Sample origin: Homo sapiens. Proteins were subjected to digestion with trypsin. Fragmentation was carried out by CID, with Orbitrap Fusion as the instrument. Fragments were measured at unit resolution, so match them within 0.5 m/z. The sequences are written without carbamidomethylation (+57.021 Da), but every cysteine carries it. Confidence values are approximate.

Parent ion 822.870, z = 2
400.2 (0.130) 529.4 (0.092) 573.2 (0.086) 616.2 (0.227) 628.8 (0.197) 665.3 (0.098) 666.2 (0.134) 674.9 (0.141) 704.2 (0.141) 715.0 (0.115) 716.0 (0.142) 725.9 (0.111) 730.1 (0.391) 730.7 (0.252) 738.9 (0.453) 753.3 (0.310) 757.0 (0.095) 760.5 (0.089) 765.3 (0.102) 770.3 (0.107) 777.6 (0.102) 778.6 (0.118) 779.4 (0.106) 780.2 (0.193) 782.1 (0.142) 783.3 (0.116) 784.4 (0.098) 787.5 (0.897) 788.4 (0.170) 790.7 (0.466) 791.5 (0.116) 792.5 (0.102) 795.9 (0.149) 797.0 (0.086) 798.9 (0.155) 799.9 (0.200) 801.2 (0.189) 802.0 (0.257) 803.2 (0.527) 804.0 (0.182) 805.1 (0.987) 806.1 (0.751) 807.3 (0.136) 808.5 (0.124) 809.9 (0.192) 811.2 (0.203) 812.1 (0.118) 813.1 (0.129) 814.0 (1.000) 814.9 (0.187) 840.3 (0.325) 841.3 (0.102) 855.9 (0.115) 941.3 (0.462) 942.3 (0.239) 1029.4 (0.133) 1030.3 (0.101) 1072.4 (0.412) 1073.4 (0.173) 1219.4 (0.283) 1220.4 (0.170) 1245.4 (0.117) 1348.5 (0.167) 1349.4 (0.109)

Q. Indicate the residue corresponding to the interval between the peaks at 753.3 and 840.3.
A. The peaks are 87.0 apart, matching serine (S) with residue mass 87.0.

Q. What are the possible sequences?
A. APQEFMTSHSEAGSR[+10.0083]
Probability: 99%
Competing matches: n/a

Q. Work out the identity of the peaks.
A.
400.2  y4
573.2  b5
616.2  y6
674.9  y12 2+
704.2  b6
738.9  y13 2+
753.3  y7
787.5  y14 2+
814.0  precursor-H2O 2+
840.3  y8
841.3  y8 13C
941.3  y9
942.3  y9 13C
1029.4  b9
1030.3  b9 13C
1072.4  y10
1073.4  y10 13C
1219.4  y11
1220.4  y11 13C
1245.4  b11
1348.5  y12
1349.4  y12 13C